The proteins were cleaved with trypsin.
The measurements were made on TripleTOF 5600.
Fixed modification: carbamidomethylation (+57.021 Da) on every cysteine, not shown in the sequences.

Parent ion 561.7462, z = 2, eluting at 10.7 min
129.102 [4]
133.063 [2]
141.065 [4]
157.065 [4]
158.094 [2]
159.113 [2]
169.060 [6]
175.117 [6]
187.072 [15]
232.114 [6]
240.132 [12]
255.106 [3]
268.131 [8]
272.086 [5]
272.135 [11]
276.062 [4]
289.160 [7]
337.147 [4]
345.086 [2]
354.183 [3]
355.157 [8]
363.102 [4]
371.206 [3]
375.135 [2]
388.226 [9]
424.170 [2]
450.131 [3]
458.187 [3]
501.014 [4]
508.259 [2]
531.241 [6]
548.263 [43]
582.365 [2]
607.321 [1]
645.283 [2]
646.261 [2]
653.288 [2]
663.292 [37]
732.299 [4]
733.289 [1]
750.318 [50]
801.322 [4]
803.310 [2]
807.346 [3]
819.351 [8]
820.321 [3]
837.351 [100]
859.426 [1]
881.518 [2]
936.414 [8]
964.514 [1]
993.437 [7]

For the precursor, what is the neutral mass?
1121.478 Da, obtained as 2 × (m/z − 1.00728).

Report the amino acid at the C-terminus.
That is arginine (R).

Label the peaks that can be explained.
175.12 is y1+ +R; 289.16 is y2+ +N; 388.23 is y3+ +V; 548.26 is y4+ +C; 663.29 is y5+ +D; 750.32 is y6+ +S; 837.35 is y7+ +S; 936.41 is y8+ +V; 993.44 is y9+ +G; 187.07 is b2+ +EG; 158.09 is y1-NH3+; 272.14 is y2-NH3+; 371.21 is y3-NH3+; 531.24 is y4-NH3+; 645.28 is y5-H2O+; 646.26 is y5-NH3+; 732.30 is y6-H2O+; 733.29 is y6-NH3+; 819.35 is y7-H2O+; 820.32 is y7-NH3+; 169.06 is b2-H2O+; 268.13 is b3-H2O+; 355.16 is b4-H2O+; 276.06 is internal DC; 375.14 is internal DCV; 450.13 is internal SSDC

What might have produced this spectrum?
EGVSSDCVNR - 0.99

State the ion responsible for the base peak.
The peak at m/z 837.351 is y7+: the last 7 residues (SSDCVNR), charge 1+.